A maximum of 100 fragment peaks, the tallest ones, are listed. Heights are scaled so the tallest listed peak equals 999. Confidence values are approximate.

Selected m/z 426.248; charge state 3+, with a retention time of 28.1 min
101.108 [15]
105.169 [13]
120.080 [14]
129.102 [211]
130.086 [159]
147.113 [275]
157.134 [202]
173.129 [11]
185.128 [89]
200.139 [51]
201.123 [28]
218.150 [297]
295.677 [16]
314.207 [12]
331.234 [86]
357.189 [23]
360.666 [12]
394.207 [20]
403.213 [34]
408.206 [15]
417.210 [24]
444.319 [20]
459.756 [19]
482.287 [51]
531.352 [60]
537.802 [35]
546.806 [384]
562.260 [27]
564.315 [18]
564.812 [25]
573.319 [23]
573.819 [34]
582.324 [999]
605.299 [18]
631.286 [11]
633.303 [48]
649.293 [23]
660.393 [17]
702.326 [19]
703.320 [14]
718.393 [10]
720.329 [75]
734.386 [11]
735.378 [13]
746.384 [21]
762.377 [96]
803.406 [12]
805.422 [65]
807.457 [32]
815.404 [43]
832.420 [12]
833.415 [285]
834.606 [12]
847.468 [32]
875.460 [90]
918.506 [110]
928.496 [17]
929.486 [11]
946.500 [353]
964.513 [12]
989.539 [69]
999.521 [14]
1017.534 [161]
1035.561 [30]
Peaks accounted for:
  101.108 Imm-K
  120.080 Imm-F
  129.102 y1-H2O
  130.086 y1-NH3
  147.113 y1
  157.134 a2
  185.128 b2
  200.139 y2-H2O
  201.123 y2-NH3
  218.150 y2
  314.207 y3-NH3
  331.234 y3
  357.189 internal AER
  408.206 b7-H2O(2+)
  417.210 b7(2+)
  444.319 y4
  482.287 y8(2+)
  531.352 y5
  537.802 y9-H2O(2+)
  546.806 y9(2+)
  562.260 internal ERFE
  573.319 y10-H2O(2+)
  582.324 y10(2+)
  660.393 y6
  718.393 a6
  746.384 b6
  805.422 a7
  807.457 y7
  815.404 b7-H2O
  833.415 b7
  918.506 a8
  928.496 b8-H2O
  946.500 b8
Potential peptides:
1. LAERFESLLAK (confidence 0.99)
Calculated mass: 1275.7187 Da
Matched intensity: 80%
Protein match: Methylmalonyl-CoA mutase (Amuc_1984, B2UNS9)
Location: 537-547
Neutral mass: 1275.722 Da
Residues whose order the peaks leave open: none

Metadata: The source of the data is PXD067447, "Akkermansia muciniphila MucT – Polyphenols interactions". Sample: Akkermansia muciniphila ATCC BAA-835. Sample conditions: strain: MucT (ATCC BAA-835); material: cells; medium: basal medium; treatment: vehicle control; time: 12 h. Digestion of the proteins employed trypsin. Spectra were recorded on Orbitrap Exploris 480 using HCD fragmentation.